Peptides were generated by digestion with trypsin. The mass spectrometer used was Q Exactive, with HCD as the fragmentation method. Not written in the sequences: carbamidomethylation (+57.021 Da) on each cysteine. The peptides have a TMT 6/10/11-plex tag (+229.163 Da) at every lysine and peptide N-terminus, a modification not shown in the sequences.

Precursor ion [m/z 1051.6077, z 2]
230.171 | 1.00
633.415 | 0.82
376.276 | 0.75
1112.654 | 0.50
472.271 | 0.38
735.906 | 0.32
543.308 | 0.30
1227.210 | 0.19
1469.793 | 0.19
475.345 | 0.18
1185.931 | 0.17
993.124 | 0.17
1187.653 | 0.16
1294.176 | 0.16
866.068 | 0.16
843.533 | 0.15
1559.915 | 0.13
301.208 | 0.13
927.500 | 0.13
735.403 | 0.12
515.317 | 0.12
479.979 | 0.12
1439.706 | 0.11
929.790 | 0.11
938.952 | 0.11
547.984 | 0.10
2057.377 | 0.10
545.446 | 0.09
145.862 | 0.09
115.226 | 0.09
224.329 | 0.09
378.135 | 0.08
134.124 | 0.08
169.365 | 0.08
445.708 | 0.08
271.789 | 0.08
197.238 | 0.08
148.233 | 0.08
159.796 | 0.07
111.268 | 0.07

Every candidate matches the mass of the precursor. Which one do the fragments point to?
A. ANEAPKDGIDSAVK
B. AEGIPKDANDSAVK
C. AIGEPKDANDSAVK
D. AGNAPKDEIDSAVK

Candidate D, AGNAPKDEIDSAVK.

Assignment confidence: firm
Peak identities: tag ion = 230.171, b1 = 301.208, y1 = 376.276, b3 = 472.271, y2 = 475.345, a4 = 515.317, b4 = 543.308, y4 = 633.415, b10^2 = 735.403, PKDEID internal = 927.500, b7 = 1112.654, b10 = 1469.793, y10 = 1559.915